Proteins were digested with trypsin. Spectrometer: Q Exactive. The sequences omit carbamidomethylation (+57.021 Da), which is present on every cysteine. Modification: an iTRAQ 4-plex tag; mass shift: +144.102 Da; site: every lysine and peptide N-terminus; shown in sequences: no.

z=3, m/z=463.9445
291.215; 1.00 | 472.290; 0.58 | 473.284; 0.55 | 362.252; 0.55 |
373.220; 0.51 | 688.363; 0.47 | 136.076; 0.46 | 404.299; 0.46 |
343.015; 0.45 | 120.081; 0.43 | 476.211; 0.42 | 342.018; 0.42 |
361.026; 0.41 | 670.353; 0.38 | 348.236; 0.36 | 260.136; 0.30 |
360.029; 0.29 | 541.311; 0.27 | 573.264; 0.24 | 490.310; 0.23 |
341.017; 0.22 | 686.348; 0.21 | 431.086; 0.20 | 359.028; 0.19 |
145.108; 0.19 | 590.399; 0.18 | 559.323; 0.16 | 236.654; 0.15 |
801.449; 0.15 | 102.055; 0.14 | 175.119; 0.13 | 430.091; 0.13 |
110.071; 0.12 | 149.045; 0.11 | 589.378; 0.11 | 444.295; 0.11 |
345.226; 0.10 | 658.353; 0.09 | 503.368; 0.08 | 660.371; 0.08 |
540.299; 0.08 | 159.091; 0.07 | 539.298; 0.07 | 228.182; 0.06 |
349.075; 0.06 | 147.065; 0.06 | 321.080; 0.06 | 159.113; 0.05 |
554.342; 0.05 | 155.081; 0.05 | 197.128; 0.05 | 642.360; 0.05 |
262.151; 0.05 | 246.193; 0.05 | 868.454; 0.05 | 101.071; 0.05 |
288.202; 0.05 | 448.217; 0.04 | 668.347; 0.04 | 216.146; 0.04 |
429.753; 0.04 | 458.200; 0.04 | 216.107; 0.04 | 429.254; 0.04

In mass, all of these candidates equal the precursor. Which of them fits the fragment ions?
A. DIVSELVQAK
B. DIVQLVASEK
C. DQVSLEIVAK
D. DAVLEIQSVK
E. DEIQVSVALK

It's A: DIVSELVQAK.

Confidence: very strong, 99%
Fragment annotation: 101.071 is immonium Q, 102.055 is immonium E, 145.108 is tag ion, 260.136 is b(1)+, 291.215 is y(1)+, 345.226 is a(2)+, 362.252 is y(2)+, 373.220 is b(2)+, 444.295 is a(3)+, 472.290 is b(3)+, 473.284 is y(3)-NH3+, 490.310 is y(3)+, 541.311 is b(4)-H2O+, 559.323 is b(4)+, 589.378 is y(4)+, 660.371 is a(5)+, 670.353 is b(5)-H2O+, 688.363 is b(5)+, 801.449 is b(6)+